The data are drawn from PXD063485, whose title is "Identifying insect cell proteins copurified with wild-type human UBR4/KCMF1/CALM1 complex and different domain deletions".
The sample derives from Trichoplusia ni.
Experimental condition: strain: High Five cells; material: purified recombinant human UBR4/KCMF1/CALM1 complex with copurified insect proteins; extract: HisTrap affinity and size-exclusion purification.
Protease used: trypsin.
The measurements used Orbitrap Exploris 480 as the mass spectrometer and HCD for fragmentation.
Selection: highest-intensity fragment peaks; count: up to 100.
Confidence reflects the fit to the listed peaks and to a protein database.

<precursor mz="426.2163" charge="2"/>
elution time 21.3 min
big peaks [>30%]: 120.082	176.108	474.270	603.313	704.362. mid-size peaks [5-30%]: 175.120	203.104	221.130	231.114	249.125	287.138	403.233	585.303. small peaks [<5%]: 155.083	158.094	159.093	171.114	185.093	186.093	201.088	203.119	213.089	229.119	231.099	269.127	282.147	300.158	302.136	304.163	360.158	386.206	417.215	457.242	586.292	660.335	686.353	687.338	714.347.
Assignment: FTEAVER, almost certain
Modifications: none | Formula: C37H58N10O13 | Precursor error: -0.5 ppm | Share of listed intensity explained: 87% | Bond coverage: 6 of 6 | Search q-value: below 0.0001 | Species: Trichoplusia ni | Precursor neutral mass: 850.418 Da
Peak identities: 120.08 F immonium, 603.31 y5+, 704.36 y6+, 474.27 y4+, 221.13 a2+, 175.12 y1+, 231.11 b2-H2O+, 585.30 y5-H2O+, 403.23 y3+, 249.13 b2+, 287.14 y2-NH3+, 203.10 TE-CO internal, 231.10 TE internal, 304.16 y2+, 302.14 TEA internal, 686.35 y6-H2O+, 213.09 TE-H2O internal, 360.16 b3-H2O+, 386.21 y3-NH3+, 586.29 y5-NH3+, 201.09 EA internal, 229.12 VE internal, 158.09 y1-NH3+, 282.15 EAV-H2O internal, 687.34 y6-NH3+, 300.16 EAV internal, 171.11 AV internal, 457.24 y4-NH3+, 417.22 precursor-H2O++